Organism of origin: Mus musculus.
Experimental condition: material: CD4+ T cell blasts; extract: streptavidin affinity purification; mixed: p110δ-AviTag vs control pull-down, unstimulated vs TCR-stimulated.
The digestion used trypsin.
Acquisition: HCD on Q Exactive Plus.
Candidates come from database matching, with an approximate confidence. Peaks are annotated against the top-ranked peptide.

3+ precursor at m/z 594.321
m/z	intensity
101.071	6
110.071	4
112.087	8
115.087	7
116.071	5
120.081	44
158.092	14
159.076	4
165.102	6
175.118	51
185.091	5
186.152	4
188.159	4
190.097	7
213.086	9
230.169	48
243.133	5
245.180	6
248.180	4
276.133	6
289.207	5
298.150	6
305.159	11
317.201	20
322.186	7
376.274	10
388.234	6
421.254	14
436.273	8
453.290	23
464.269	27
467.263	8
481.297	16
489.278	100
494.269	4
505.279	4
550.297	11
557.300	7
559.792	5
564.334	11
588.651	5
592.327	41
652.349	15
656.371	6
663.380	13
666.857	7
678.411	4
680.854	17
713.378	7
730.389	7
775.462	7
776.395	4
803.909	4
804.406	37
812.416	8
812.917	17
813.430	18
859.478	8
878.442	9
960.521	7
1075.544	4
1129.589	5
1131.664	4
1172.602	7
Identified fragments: 175.118: y1 +R | 322.186: y2 +F | 421.254: y3 +V | 550.297: y4 +E | 663.380: y5 +I | 489.278: y8++ +TGR | 317.201: b1 +[TMT6plex]-S | 464.269: b2 +F | 592.327: b3 +Q | 804.406: b5 +PD | 559.792: b8++ +TGR | 680.854: b10++ +IE | 730.389: b11++ +V | 158.092: y1-NH3 | 305.159: y2-NH3 | 859.478: y7-NH3 | 960.521: y8-NH3 | 1075.544: y9-NH3 | 1172.602: y10-NH3 | 289.207: a1 | 436.273: a2 | 564.334: a3 | 588.651: precursor-NH3+++ | 159.076: int. TG | 185.091: int. PD-CO | 213.086: int. PD | 243.133: int. IE | 276.133: int. FQ | 101.071: Q immonium | 112.087: R-NH3 immonium | 120.081: F immonium | 230.169: tag ion
Best candidate: [TMT6plex]-SFQPDTGRIEVFR
Match confidence: firm, 99%
Alternative assignments: none
Modified residues: a TMT 6/10/11-plex tag on the N-terminus; Chemical formula: C77[13C]4H126N21[15N]O23; Intensity explained: 69%; Measured neutral mass: 1779.941 Da; Order taken from the database: P4-D5, T6-R8